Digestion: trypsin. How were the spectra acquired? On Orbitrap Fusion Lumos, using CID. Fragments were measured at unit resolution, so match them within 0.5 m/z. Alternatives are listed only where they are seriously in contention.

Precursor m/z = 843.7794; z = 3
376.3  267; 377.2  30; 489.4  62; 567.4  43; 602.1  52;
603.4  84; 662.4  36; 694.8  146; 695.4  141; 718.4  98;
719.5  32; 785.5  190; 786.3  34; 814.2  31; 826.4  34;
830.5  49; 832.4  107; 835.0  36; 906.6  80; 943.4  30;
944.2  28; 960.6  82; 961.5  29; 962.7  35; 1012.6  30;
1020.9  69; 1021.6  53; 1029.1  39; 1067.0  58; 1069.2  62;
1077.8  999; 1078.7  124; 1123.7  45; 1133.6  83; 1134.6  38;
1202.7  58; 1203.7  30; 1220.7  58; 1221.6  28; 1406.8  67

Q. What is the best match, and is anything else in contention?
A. [TMT6plex]-FSVVDENLSWYLEDNIK[TMT6plex] - confident, 99%

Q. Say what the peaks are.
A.
y1 376.3
y2 489.4
y3 603.4
y4 718.4
y6 960.6
y7 1123.7
b4 662.4
b8 1133.6
b8^2 567.4
b9 1220.7
b10 1406.8
b11^2 785.5
b16^2 1077.8
y5-17 830.5
b9-18 1202.7
b10-18^2 694.8
y4 M+1 719.5
y6 M+1 961.5
b8 M+1 1134.6
b9 M+1 1221.6

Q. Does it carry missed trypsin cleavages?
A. Missed cleavages: none.

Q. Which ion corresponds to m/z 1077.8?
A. The ion at m/z 1077.8 is b16^2, corresponding to the first 16 residues (FSVVDENLSWYLEDNI), charge 2+.